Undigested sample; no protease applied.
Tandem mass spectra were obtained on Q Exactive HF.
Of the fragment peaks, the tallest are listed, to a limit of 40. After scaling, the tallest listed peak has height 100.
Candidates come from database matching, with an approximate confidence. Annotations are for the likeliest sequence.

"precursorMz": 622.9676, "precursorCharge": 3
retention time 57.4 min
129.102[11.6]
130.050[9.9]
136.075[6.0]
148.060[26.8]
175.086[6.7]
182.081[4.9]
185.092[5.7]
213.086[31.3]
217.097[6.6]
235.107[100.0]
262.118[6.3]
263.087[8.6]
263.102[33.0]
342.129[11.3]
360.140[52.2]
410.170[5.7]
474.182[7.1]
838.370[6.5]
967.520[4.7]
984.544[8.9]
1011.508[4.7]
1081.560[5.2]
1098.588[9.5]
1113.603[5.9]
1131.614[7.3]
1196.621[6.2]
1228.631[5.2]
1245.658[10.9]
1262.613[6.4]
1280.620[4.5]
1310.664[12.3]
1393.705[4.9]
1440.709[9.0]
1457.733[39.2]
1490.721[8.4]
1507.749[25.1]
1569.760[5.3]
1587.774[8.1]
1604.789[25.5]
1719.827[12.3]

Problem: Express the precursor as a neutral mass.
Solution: Mass (neutral) 1865.881 Da, computed as (m/z − 1.00728) × 3.

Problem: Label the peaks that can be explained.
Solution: 148.06 [y(1)], 263.09 [y(2)], 360.14 [y(3)], 474.18 [y(4)], 1457.73 [y(13)], 263.10 [b(2)], 410.17 [b(3)], 838.37 [b(7)], 1280.62 [b(11)], 1393.71 [b(12)], 1507.75 [b(13)], 1604.79 [b(14)], 1719.83 [b(15)], 130.05 [y(1)-H2O], 342.13 [y(3)-H2O], 1011.51 [y(9)-H2O], 1262.61 [b(11)-H2O], 1490.72 [b(13)-NH3], 1587.77 [b(14)-NH3], 235.11 [a(2)], 185.09 [int PD-CO], 213.09 [int PD], 262.12 [int FN]

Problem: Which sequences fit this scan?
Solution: DFFNGKELNKSINPDE
Estimated confidence: 99%
Competing matches: none

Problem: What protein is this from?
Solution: Heat shock-related 70 kDa protein 2 (HSPA2, P54652, Homo sapiens), residues 355 to 370 (other genes whose proteins hold it: 2).